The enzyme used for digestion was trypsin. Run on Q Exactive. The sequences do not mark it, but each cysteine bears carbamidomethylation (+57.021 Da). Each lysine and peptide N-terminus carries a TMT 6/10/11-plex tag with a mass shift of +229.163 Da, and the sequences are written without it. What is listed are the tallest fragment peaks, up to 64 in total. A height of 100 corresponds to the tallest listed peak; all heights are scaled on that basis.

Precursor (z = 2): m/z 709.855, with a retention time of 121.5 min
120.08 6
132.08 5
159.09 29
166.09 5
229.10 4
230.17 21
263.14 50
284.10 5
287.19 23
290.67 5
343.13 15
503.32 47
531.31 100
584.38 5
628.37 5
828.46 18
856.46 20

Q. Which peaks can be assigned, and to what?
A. y1 = 166.09, y2 = 263.14, b1 = 287.19, b3 = 531.31, b4 = 628.37, b6 = 856.46, a3 = 503.32, a6 = 828.46, internal PM = 229.10, immonium F = 120.08, immonium W = 159.09, cleaved tag = 230.17

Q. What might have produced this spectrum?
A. GPFPPMWNPF - 0.99

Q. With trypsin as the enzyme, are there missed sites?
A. No missed cleavages.

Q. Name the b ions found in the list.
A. b1, b3, b4 and b6.

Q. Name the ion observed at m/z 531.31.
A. You are looking at b3 at m/z 531.31, which corresponds to the first 3 residues (GPF), charge 1+.